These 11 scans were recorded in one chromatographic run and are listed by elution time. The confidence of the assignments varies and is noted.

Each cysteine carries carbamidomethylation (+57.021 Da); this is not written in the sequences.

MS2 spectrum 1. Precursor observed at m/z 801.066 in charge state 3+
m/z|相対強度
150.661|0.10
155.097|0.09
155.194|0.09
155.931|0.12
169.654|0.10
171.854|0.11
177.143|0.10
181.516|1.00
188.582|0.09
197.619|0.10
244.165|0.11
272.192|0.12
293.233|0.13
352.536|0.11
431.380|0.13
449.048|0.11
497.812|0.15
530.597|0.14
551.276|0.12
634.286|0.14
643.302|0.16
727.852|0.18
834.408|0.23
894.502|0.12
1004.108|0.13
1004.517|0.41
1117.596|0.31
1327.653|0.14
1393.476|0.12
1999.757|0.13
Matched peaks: 244.17 [y2], 834.41 [y8], 1004.52 [y10], 1117.60 [y11], 727.85 [b14²⁺], 634.29 [b12-NH3²⁺]
Candidate sequences:
  ASANNEKGQQQQLGLSQGNFGPK: 60%
  something unlisted: 40%

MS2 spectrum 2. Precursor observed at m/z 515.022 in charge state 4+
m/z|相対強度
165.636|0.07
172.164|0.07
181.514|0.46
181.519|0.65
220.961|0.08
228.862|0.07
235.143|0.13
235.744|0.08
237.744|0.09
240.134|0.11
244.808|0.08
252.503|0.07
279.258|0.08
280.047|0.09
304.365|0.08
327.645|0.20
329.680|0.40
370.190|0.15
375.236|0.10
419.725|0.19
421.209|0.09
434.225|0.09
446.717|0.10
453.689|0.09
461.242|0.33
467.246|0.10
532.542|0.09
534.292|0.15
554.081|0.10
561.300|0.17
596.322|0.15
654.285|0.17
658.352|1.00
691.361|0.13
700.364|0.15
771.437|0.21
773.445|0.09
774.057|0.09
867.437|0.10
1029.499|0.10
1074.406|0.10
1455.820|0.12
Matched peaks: 375.24 [y3], 561.30 [y5], 658.35 [y6], 329.68 [y6²⁺], 771.44 [y7], 596.32 [y10²⁺], 654.29 [b6], 327.65 [b6²⁺], 1029.50 [b9], 700.36 [b12²⁺], 467.25 [b12³⁺], 691.36 [b12-H2O²⁺], 421.21 [internal YEK], 534.29 [internal YEKL]
Candidate sequences:
  HGKSEDIVYEKLPADISR: 90%
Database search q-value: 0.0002
Residues whose order the peaks leave open: H1-D6, I7-V8, E10-K11, A14-D15, I16-R18

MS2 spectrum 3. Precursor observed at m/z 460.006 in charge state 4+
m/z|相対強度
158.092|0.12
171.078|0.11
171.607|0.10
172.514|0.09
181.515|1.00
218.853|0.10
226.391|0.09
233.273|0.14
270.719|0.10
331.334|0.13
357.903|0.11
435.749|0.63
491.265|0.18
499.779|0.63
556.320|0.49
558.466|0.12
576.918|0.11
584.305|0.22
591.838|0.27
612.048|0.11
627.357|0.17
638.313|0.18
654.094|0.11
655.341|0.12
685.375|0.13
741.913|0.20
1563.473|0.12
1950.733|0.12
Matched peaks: 435.75 [y8²⁺], 499.78 [y9²⁺], 556.32 [y10²⁺], 591.84 [y11²⁺], 627.36 [y12²⁺], 584.31 [b6], 655.34 [b7], 491.27 [y9-NH3²⁺], 638.31 [b7-NH3], 158.09 [a2]
Candidate sequences:
  NAVALDAALQGGQRPVTR: 90%
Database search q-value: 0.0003
Residues whose order the peaks leave open: N1-D6, G11-R18

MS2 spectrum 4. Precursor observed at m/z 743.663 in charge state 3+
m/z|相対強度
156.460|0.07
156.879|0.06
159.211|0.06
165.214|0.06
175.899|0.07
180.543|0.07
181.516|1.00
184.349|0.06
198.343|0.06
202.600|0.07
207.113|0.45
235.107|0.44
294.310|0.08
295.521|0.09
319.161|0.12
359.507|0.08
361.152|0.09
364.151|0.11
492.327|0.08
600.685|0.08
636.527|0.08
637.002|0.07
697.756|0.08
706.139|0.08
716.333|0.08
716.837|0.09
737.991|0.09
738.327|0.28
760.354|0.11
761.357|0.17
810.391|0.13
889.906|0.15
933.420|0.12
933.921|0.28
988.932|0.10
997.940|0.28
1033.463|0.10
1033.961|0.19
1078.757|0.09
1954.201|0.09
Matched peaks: 319.16 [y3], 716.84 [y13²⁺], 760.35 [y14²⁺], 889.91 [y16²⁺], 933.42 [y17²⁺], 997.94 [y18²⁺], 1033.46 [y19²⁺], 235.11 [b2], 364.15 [b3], 988.93 [y18-H2O²⁺], 207.11 [a2], 737.99 [prec-NH3³⁺], 1033.96 [y19²⁺+i]
Candidate sequences:
  YAESCVSYAESHDQALVGDK: 90%
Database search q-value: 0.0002
Residues whose order the peaks leave open: C5-V6, Y8-V17, G18-K20

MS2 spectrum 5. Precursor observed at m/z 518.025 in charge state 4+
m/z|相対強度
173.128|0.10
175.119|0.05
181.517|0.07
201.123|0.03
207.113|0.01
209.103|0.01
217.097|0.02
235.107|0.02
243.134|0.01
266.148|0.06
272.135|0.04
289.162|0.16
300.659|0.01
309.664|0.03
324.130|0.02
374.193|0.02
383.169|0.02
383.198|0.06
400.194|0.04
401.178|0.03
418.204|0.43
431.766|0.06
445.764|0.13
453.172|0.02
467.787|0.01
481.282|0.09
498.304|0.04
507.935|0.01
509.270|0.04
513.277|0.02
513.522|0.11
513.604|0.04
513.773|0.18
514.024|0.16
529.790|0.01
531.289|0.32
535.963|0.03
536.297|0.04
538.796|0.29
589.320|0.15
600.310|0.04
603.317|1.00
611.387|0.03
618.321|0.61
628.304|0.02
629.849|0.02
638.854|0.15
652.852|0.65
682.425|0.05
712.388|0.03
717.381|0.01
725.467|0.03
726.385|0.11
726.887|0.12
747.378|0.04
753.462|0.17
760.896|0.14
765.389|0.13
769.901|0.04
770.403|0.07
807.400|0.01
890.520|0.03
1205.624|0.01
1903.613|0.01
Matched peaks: 175.12 [y1], 289.16 [y2], 418.20 [y3], 531.29 [y4], 266.15 [y4²⁺], 618.32 [y5], 309.66 [y5²⁺], 765.39 [y6], 383.20 [y6²⁺], 498.30 [b4], 611.39 [b5], 682.43 [b6], 753.46 [b7], 890.52 [b8], 445.76 [b8²⁺], 481.28 [b9²⁺], 538.80 [b10²⁺], 1205.62 [b11], 603.32 [b11²⁺], 652.85 [b12²⁺], 726.39 [b13²⁺], 769.90 [b14²⁺], 513.60 [b14³⁺], 272.14 [y2-NH3], 400.19 [y3-H2O], 401.18 [y3-NH3], 513.28 [y4-H2O], 600.31 [y5-H2O], 300.66 [y5-H2O²⁺], 747.38 [y6-H2O], 374.19 [y6-H2O²⁺], 529.79 [b10-H2O²⁺], 717.38 [b13-H2O²⁺], 760.90 [b14-H2O²⁺], 725.47 [a7], 513.52 [prec-H2O⁴⁺], 513.77 [prec-NH3⁴⁺], 173.13 [internal SL-CO], 201.12 [internal SL], 207.11 [internal FS-CO], 209.10 [internal AH], 217.10 [internal FS-H2O], 235.11 [internal FS], 243.13 [internal LE], 324.13 [internal HAD], 453.17 [internal HADE], 514.02 [prec-NH3⁴⁺+i], 726.89 [b13²⁺+i], 770.40 [b14²⁺+i]
Candidate sequences:
  LRDILAAHADEVFSLENR: 99%
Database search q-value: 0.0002
Residues whose order the peaks leave open: L1-I4

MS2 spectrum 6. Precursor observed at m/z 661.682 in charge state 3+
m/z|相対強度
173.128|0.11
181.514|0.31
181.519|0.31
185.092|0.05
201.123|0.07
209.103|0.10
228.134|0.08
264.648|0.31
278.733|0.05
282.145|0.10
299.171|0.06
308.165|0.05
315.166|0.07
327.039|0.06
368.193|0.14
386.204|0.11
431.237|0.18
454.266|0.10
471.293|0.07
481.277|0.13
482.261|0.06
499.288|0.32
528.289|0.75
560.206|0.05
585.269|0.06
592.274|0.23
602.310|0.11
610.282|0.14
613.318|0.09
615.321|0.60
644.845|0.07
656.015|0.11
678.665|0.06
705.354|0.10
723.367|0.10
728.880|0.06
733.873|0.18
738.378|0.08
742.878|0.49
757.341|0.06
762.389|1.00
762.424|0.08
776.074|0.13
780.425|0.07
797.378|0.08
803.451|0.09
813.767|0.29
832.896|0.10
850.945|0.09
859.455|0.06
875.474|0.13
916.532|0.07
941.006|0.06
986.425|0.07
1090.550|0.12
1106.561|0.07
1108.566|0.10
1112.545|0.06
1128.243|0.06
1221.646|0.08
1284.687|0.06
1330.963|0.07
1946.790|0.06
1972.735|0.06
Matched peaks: 431.24 [y5], 528.29 [y6], 264.65 [y6²⁺], 615.32 [y7], 308.17 [y7²⁺], 762.39 [y8], 875.47 [y9], 1106.56 [y12], 602.31 [y13²⁺], 742.88 [y16²⁺], 201.12 [b2], 499.29 [b5], 780.43 [b8], 1108.57 [b12], 1221.65 [b13], 733.87 [y16-H2O²⁺], 481.28 [b5-H2O], 482.26 [b5-NH3], 1090.55 [b12-H2O], 173.13 [a2], 471.29 [a5], 185.09 [internal PS], 228.13 [internal IN], 282.15 [internal PPS], 299.17 [internal INA], 315.17 [internal SIN], 386.20 [internal SINA]
Candidate sequences:
  LSINAPPSPSGSLFSPGGAAR: 90%
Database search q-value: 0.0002
Residues whose order the peaks leave open: L1-S2, I3-A5, P6-S8, S10-S12, G17-R21

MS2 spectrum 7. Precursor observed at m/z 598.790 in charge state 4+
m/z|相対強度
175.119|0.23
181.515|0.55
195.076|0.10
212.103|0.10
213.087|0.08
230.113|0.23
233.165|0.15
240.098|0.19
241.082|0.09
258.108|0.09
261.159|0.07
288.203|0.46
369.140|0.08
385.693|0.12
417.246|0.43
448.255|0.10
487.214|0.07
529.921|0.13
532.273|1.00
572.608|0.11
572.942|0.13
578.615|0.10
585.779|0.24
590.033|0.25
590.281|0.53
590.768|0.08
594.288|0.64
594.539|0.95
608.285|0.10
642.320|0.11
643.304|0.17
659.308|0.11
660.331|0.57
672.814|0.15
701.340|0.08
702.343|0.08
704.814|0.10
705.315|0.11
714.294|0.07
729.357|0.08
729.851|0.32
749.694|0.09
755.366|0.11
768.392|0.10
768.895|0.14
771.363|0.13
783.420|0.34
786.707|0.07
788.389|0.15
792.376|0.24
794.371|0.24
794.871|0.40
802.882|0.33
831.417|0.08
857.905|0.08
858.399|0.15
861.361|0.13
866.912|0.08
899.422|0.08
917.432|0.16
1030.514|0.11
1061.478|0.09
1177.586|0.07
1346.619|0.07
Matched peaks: 175.12 [y1], 288.20 [y2], 417.25 [y3], 532.27 [y4], 660.33 [y5], 788.39 [y6], 917.43 [y7], 1030.51 [y8], 1177.59 [y9], 701.34 [y11²⁺], 831.42 [y13²⁺], 755.37 [y18³⁺], 258.11 [b2], 608.29 [b10²⁺], 802.88 [b13²⁺], 866.91 [b14²⁺], 659.31 [b16³⁺], 642.32 [y5-H2O], 643.30 [y5-NH3], 771.36 [y6-NH3], 385.69 [y6-H2O²⁺], 899.42 [y7-H2O], 240.10 [b2-H2O], 241.08 [b2-NH3], 369.14 [b3-H2O], 714.29 [b6-NH3], 861.36 [b7-NH3], 1061.48 [b9-NH3], 672.81 [b11-H2O²⁺], 729.36 [b12-H2O²⁺], 729.85 [b12-NH3²⁺], 794.37 [b13-NH3²⁺], 857.91 [b14-H2O²⁺], 858.40 [b14-NH3²⁺], 230.11 [a2], 594.29 [prec-H2O⁴⁺], 594.54 [prec-NH3⁴⁺], 233.17 [internal FI-CO], 261.16 [internal FI], 794.87 [b13-NH3²⁺+i]
Candidate sequences:
  QEETKDFISHFLEQQDELR: 99%
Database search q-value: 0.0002
Residues whose order the peaks leave open: E3-D6, F7-I8, S9-H10

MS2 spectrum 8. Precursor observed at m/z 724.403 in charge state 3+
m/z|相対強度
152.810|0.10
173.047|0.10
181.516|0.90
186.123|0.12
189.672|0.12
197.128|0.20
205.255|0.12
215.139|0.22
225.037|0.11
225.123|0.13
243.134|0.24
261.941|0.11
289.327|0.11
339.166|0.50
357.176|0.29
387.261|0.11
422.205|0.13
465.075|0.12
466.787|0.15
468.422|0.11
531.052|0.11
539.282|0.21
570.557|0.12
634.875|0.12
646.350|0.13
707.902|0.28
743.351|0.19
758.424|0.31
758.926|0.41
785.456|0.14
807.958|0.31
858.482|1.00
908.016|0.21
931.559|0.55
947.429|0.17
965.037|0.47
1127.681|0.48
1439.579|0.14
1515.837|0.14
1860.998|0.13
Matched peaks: 931.56 [y8], 1127.68 [y10], 707.90 [y13²⁺], 1515.84 [y14], 758.42 [y14²⁺], 807.96 [y15²⁺], 858.48 [y16²⁺], 908.02 [y17²⁺], 965.04 [y18²⁺], 243.13 [b2], 357.18 [b3], 225.12 [b2-H2O], 339.17 [b3-H2O], 539.28 [b5-H2O], 215.14 [a2], 197.13 [internal PV], 758.93 [y14²⁺+i]
Candidate sequences:
  EINVTVTTGEPVPGFLKLEK: 90%
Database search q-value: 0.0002
Residues whose order the peaks leave open: E1-I2, T8-E10, P11-V12, P13-K20

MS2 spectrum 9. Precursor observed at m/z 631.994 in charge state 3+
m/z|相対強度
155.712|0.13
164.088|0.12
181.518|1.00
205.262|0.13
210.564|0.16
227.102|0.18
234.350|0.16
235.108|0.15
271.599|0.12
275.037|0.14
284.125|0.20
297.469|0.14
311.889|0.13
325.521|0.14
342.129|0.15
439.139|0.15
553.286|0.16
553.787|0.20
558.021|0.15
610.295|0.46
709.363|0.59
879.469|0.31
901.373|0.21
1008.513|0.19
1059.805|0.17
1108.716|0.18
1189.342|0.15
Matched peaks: 610.30 [y5], 709.36 [y6], 879.47 [y8], 1008.51 [y9], 553.29 [y10²⁺], 284.13 [internal PEG], 553.79 [y10²⁺+i]
Candidate sequences:
  QALFESLPEGIVSFNSR: 90%
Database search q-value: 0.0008
Residues whose order the peaks leave open: Q1-L7, G10-I11, S13-R17

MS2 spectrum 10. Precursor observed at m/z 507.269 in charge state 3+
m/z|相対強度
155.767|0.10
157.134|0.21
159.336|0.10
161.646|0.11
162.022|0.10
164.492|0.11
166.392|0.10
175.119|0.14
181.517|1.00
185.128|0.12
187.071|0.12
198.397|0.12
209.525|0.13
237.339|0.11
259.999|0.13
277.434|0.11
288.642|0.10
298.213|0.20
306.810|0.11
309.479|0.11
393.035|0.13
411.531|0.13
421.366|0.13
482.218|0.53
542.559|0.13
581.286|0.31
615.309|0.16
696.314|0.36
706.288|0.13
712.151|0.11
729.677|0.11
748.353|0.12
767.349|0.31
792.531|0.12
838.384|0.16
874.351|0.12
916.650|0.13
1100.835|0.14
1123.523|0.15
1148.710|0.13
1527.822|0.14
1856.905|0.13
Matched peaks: 175.12 [y1], 482.22 [y3], 581.29 [y4], 696.31 [y5], 767.35 [y6], 838.38 [y7], 1123.52 [y10], 185.13 [b2], 298.21 [b3], 157.13 [a2]
Candidate sequences:
  ALLVVDAAADVFCR: 99%
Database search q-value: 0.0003
Residues whose order the peaks leave open: A1-L2, V5-A7, F12-C13

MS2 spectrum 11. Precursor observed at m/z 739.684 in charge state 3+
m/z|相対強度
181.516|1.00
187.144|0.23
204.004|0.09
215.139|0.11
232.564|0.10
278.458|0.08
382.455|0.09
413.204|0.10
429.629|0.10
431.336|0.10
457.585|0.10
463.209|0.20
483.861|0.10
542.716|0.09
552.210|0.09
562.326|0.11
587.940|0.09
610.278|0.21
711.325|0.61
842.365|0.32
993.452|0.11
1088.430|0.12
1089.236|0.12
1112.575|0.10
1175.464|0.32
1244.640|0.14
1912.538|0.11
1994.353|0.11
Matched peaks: 463.21 [y3], 610.28 [y4], 711.33 [y5], 842.37 [y6], 1088.43 [y8], 1175.46 [y9], 215.14 [b2], 1244.64 [b12], 993.45 [y17-NH3²⁺], 413.20 [b4-H2O], 1112.58 [b11-NH3], 187.14 [a2]
Candidate sequences:
  TIESIQSGLLSDMMTFCQR: 90%
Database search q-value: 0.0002
Residues whose order the peaks leave open: T1-I2, E3-L10, C17-R19

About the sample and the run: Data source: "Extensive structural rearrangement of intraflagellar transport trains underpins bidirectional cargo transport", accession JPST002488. Organism(s): Chlamydomonas reinhardtii. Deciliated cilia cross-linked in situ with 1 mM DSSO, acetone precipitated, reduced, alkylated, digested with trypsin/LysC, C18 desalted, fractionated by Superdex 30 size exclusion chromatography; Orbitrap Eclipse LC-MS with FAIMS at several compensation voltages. Recorded for this sample: strain: CC-4422 (dhc1b-3, mt+); genotype: dhc1b-3 temperature-sensitive dynein-2 heavy chain mutant; material: cilia; treatment: 34 °C for 10 hours, in situ DSSO cross-linking; medium: Tris-acetate-phosphate (TAP); extract: DSSO cross-linked peptides, size exclusion chromatography fraction; fraction: SEC C4. Proteolysis was carried out with trypsin. Data acquired on Orbitrap Eclipse.